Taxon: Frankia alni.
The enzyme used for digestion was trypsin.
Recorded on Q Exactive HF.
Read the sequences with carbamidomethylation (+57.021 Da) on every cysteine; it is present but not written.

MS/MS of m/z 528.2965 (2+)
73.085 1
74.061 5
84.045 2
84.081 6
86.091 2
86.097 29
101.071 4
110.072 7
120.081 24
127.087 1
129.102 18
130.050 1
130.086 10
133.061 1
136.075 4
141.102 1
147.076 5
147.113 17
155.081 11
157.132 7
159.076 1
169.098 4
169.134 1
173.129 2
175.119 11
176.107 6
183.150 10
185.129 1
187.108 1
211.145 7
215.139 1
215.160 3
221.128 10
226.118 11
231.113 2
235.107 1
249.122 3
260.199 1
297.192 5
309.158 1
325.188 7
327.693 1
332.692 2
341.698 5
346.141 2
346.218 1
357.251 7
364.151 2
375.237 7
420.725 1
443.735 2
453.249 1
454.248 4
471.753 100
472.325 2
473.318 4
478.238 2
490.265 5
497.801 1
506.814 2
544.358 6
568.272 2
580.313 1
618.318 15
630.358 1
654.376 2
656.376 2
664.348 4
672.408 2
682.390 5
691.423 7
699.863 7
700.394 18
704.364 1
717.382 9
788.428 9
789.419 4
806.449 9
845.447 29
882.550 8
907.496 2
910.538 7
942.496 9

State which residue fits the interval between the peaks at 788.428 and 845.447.
Between the peaks lies a gap of 57.019, matching glycine (G), for which the residue mass is 57.021.

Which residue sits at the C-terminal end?
Arginine, symbol R.

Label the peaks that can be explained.
74.061 imm T | 84.045 imm Q-NH3 | 86.097 imm L/I | 101.071 imm Q | 127.087 int(PG-CO) | 155.081 int(PG) | 175.119 y1 | 183.150 a2 | 211.145 b2 | 226.118 int(PGA) | 325.188 int(PGAV) | 375.237 y3 | 471.753 y9++ | 490.265 y4 | 568.272 int(PGAVQD) | 618.318 y5 | 717.382 y6 | 788.428 y7 | 845.447 y8 | 942.496 y9

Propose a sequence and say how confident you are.
IPGAVQDTVR
Posterior probability: 99%

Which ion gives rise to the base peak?
Ion: y9++. m/z: 471.753. Corresponds to the last 9 residues (PGAVQDTVR), charge 2+.

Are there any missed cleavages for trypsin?
Count: 0.

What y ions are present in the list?
y1, y3, y4, y5, y6, y7, y8 and y9.

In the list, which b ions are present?
b2.